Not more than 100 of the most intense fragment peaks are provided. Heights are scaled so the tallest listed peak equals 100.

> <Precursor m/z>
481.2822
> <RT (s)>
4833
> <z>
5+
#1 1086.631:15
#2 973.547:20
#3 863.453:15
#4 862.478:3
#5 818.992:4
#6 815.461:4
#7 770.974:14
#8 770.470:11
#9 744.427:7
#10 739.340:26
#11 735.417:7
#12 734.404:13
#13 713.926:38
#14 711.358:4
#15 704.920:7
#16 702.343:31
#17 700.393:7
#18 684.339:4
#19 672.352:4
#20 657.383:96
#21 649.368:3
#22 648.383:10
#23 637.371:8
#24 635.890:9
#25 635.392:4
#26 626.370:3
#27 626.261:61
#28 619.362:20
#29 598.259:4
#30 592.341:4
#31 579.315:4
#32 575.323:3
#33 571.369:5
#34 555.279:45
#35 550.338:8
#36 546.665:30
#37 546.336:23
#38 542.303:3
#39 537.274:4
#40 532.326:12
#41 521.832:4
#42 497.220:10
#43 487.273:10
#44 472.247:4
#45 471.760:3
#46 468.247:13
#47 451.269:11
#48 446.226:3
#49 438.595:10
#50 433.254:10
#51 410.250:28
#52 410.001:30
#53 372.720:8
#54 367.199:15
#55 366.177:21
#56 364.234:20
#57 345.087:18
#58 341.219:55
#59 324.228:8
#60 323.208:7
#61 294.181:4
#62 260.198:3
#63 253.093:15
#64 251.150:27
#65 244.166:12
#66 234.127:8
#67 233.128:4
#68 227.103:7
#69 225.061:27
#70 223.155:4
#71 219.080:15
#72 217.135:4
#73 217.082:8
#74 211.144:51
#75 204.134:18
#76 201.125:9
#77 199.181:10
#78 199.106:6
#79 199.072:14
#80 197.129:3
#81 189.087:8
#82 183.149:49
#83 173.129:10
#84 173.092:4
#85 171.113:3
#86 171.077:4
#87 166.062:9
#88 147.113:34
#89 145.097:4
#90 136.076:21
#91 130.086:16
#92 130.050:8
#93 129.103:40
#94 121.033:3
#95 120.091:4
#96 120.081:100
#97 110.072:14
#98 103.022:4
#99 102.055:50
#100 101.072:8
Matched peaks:
mz,ion
147.113,y1 +K
244.166,y2 +P
341.219,y3 +P
171.113,y3 2+
657.383,y11 2+
438.595,y11 3+
713.926,y12 2+ +I
770.470,y13 2+ +I
818.992,y14 2+ +P
546.336,y14 3+
251.150,b2 +IH
364.234,b3 +I
451.269,b4 +S
550.338,b5 +V
637.371,b6 +S
129.103,y1-H2O
130.086,y1-NH3
323.208,y3-H2O
648.383,y11-H2O 2+
704.920,y12-H2O 2+
433.254,b4-H2O
217.135,b4-H2O 2+
532.326,b5-H2O
619.362,b6-H2O
223.155,a2
324.228,int PII
102.055,immonium E
110.072,immonium H
120.081,immonium F
770.974,y13 2+ isotope
Shortlist:
* IHISVSEPIIPFRETITKPPK (secure)
PTMs: none; Formula: C112H184N28O30; Calculated monoisotopic mass: 2401.3733 Da; Precursor error: +0.5 ppm; Bonds covered: 12 of 20; Species: Mus musculus; Neutral mass: 2401.375 Da; Order taken from the database: I1-H2, P11-K18
Further peaks fit a co-eluting peptide: DHIMEIFSTYGK (3+, m/z 480.90): y2 204.134, b2 253.093, b3 366.177, y3 367.199, y4 468.247, b4 497.220, y5 555.279, b5 626.261, y6 702.343

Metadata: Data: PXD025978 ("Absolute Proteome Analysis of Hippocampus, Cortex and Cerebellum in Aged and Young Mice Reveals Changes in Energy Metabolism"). The sample comes from Mus musculus. Brain regions lysed in SDS; MED FASP digestion with LysC then trypsin without cysteine alkylation; LC-MS/MS on Q Exactive HF; MaxQuant analysis with total protein approach quantification. Conditions of this sample: strain: C57BL/10J; extract: SDS lysate, MED FASP LysC and trypsin digest. The digesting enzyme was trypsin. Acquired on Q Exactive HF with HCD.